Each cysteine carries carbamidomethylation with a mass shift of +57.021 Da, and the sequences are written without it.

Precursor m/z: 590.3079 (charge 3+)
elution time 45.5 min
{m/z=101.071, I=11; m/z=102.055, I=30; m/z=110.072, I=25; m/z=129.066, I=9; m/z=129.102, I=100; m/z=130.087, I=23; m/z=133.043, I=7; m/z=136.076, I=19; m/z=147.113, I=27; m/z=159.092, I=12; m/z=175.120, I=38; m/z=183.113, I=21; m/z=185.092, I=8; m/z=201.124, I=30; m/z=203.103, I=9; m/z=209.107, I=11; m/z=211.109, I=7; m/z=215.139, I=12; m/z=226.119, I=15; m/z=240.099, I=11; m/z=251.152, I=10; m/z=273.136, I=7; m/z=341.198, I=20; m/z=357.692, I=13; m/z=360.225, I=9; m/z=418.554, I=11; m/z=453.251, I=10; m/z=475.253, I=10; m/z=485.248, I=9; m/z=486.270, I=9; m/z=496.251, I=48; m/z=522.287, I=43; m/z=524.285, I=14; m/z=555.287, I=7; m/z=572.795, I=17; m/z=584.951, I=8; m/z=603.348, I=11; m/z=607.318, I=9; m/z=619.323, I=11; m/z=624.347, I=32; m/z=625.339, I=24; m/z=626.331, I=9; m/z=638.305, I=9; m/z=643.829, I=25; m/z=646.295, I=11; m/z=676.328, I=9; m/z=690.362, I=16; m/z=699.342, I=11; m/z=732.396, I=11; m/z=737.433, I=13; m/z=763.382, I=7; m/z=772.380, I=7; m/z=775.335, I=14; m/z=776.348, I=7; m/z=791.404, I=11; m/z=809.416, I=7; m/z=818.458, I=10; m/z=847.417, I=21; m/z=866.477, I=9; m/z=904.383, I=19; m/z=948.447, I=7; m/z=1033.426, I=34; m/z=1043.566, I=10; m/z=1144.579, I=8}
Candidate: TTLHATPSLDEKDNVK [0.99]
PTMs: none
Elemental formula: C75H125N21O28
Monoisotopic mass: 1767.9003 Da
Error: +0.9 ppm
Explained intensity: 39%
Bonds covered: 12 of 15
Measured neutral mass: 1767.902 Da
Order taken from the database: P7-S8, N14-V15
Ions assigned:
{m/z=101.071, I=11 "?"; m/z=102.055, I=30 "immonium E"; m/z=110.072, I=25 "immonium H"; m/z=129.066, I=9 "?"; m/z=129.102, I=100 "y1-H2O"; m/z=130.087, I=23 "y1-NH3"; m/z=133.043, I=7 "?"; m/z=136.076, I=19 "?"; m/z=147.113, I=27 "y1"; m/z=159.092, I=12 "?"; m/z=175.120, I=38 "?"; m/z=183.113, I=21 "?"; m/z=185.092, I=8 "b2-H2O"; m/z=201.124, I=30 "?"; m/z=203.103, I=9 "b2"; m/z=209.107, I=11 "?"; m/z=211.109, I=7 "?"; m/z=215.139, I=12 "?"; m/z=226.119, I=15 "?"; m/z=240.099, I=11 "?"; m/z=251.152, I=10 "?"; m/z=273.136, I=7 "?"; m/z=341.198, I=20 "?"; m/z=357.692, I=13 "y6-H2O++"; m/z=360.225, I=9 "y3"; m/z=418.554, I=11 "?"; m/z=453.251, I=10 "b4"; m/z=475.253, I=10 "y4"; m/z=485.248, I=9 "y13+++"; m/z=486.270, I=9 "?"; m/z=496.251, I=48 "?"; m/z=522.287, I=43 "?"; m/z=524.285, I=14 "b5"; m/z=555.287, I=7 "?"; m/z=572.795, I=17 "y10++"; m/z=584.951, I=8 "?"; m/z=603.348, I=11 "y5"; m/z=607.318, I=9 "b6-H2O"; m/z=619.323, I=11 "?"; m/z=624.347, I=32 "?"; m/z=625.339, I=24 "b6"; m/z=626.331, I=9 "?"; m/z=638.305, I=9 "?"; m/z=643.829, I=25 "?"; m/z=646.295, I=11 "?"; m/z=676.328, I=9 "?"; m/z=690.362, I=16 "?"; m/z=699.342, I=11 "?"; m/z=732.396, I=11 "y6"; m/z=737.433, I=13 "?"; m/z=763.382, I=7 "?"; m/z=772.380, I=7 "?"; m/z=775.335, I=14 "?"; m/z=776.348, I=7 "?"; m/z=791.404, I=11 "b8-H2O"; m/z=809.416, I=7 "b8"; m/z=818.458, I=10 "?"; m/z=847.417, I=21 "y7"; m/z=866.477, I=9 "?"; m/z=904.383, I=19 "?"; m/z=948.447, I=7 "?"; m/z=1033.426, I=34 "?"; m/z=1043.566, I=10 "?"; m/z=1144.579, I=8 "y10"}
Looks chimeric with: EVEQGADPQKACAQLK (3+), giving y5 619.323, y6 690.362, y7 818.458, y9 1043.566

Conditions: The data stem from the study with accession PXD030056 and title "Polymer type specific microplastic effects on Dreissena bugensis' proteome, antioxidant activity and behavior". Origin (species): Dreissena rostriformis bugensis. Recorded for this sample: material: digestive gland. Digest: trypsin. Instrument | Q Exactive HF-X.